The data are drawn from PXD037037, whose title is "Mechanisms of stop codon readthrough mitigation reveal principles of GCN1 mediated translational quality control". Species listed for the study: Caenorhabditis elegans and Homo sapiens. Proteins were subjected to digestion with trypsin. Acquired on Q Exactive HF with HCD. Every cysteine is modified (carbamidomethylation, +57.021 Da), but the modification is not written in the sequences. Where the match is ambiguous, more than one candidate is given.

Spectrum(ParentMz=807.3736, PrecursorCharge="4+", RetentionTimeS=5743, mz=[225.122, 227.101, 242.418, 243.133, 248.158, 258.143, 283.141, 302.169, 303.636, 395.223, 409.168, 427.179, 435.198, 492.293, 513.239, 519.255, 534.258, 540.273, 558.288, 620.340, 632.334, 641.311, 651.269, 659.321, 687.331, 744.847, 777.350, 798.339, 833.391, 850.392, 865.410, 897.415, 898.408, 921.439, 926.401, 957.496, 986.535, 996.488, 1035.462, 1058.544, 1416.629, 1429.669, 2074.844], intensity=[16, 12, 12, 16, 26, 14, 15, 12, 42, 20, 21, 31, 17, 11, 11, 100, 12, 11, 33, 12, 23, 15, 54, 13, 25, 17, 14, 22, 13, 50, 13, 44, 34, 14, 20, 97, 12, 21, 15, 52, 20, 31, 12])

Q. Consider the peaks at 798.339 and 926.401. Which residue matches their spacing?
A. Between the peaks lies a gap of 128.062, matching glutamine (Q), for which the residue mass is 128.059.

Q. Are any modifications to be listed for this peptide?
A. Yes. To report: oxidation on M9.

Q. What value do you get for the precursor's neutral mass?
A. First m/z − 1.00728, then × 4: 3225.465 Da.

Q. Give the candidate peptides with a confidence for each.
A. RYDSEFQTM(+15.99)LQHLQPTAENAYEYFTK
Est. probability: 99%

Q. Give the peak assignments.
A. {"248.158": "y2", "395.223": "y3", "435.198": "b3", "492.293": "int. LQHL", "540.273": "y4-H2O", "558.288": "y4", "651.269": "b5", "687.331": "y5", "798.339": "b6", "833.391": "b13++", "850.392": "y6", "897.415": "b14++", "921.439": "y7", "926.401": "b7", "1035.462": "y8", "1416.629": "b23++"}

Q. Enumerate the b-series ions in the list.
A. b3, b5, b6, b7, b13, b14 and b23.